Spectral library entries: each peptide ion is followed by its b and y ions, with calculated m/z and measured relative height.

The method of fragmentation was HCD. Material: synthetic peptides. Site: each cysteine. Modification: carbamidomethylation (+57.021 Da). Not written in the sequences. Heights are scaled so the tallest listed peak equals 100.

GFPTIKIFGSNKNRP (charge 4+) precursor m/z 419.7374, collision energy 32
* 116.071 25 [y(1)]
* 205.097 33 [b(2)]
* 257.658 15 [y(4)²⁺]
* 272.172 13 [y(2)]
* 386.215 52 [y(3)]
* 386.707 19 [y(7)²⁺]
* 387.556 9 [y(10)³⁺]
* 458.933 27 [y(12)³⁺]
* 460.241 52 [y(8)²⁺]
* 491.284 48 [y(13)³⁺]
* 514.310 23 [y(4)]
* 516.783 56 [y(9)²⁺]
* 580.830 100 [y(10)²⁺]
* 628.353 16 [y(5)]
* 637.372 35 [y(11)²⁺]
* 687.896 51 [y(12)²⁺]
* 715.385 14 [y(6)]
* 772.406 56 [y(7)]
* 919.474 70 [y(8)]
* 1032.558 46 [y(9)]
* 1160.653 13 [y(10)]

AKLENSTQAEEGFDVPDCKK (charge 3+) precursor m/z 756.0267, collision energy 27
* 147.113 5 [y(1)]
* 200.139 26 [b(2)]
* 275.208 3 [y(2)]
* 313.223 6 [b(3)]
* 324.163 13 [y(5)²⁺]
* 373.697 18 [y(6)²⁺]
* 431.210 4 [y(7)²⁺]
* 435.238 11 [y(3)]
* 436.727 4 [b(8)²⁺]
* 442.266 8 [b(4)]
* 472.246 29 [b(9)²⁺]
* 504.745 8 [y(8)²⁺]
* 533.255 17 [y(9)²⁺]
* 536.767 7 [b(10)²⁺]
* 550.265 4 [y(4)]
* 556.309 5 [b(5)]
* 597.777 11 [y(10)²⁺]
* 601.288 6 [b(11)²⁺]
* 629.799 6 [b(12)²⁺]
* 643.341 3 [b(6)]
* 647.318 100 [y(5)]
* 662.298 6 [y(11)²⁺]
* 697.816 5 [y(12)²⁺]
* 703.333 1 [b(13)²⁺]
* 746.387 24 [y(6)]
* 760.847 17 [b(14)²⁺]
* 761.846 7 [y(13)²⁺]
* 810.381 3 [b(15)²⁺]
* 812.370 4 [y(14)²⁺]
* 855.886 5 [y(15)²⁺]
* 861.413 27 [y(7)]
* 872.447 15 [b(8)]
* 912.907 13 [y(16)²⁺]
* 943.484 15 [b(9)]
* 977.428 17 [y(17)²⁺]
* 1008.482 9 [y(8)]
* 1033.970 40 [y(18)²⁺]
* 1060.484 1 [b(19)²⁺]
* 1065.503 28 [y(9)]
* 1072.527 14 [b(10)]
* 1194.546 12 [y(10)]
* 1201.570 8 [b(11)]
* 1258.591 9 [b(12)]
* 1323.589 6 [y(11)]
* 1394.626 4 [y(12)]
* 1405.659 1 [b(13)]
* 1520.686 7 [b(14)]
* 1522.684 3 [y(13)]
* 1619.755 2 [b(15)]

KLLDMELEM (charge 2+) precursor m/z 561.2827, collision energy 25
* 150.058 73 [y(1)]
* 242.186 2 [b(2)]
* 279.101 13 [y(2)]
* 355.270 6 [b(3)]
* 365.694 3 [b(6)²⁺]
* 392.185 4 [y(3)]
* 422.236 3 [b(7)²⁺]
* 470.297 5 [b(4)]
* 486.757 4 [b(8)²⁺]
* 521.228 2 [y(4)]
* 601.338 10 [b(5)]
* 652.268 1 [y(5)]
* 730.380 44 [b(6)]
* 843.464 71 [b(7)]
* 880.379 1 [y(7)]
* 972.507 100 [b(8)]

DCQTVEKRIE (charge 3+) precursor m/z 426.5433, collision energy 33
* 148.060 27 [y(1)]
* 261.145 7 [y(2)]
* 273.174 9 [y(4)²⁺]
* 276.065 19 [b(2)]
* 337.695 21 [y(5)²⁺]
* 387.229 36 [y(6)²⁺]
* 404.123 4 [b(3)]
* 417.246 38 [y(3)]
* 437.753 73 [y(7)²⁺]
* 501.783 23 [y(8)²⁺]
* 505.171 9 [b(4)]
* 545.341 74 [y(4)]
* 581.798 21 [y(9)²⁺]
* 674.383 100 [y(5)]
* 773.452 43 [y(6)]
* 874.499 29 [y(7)]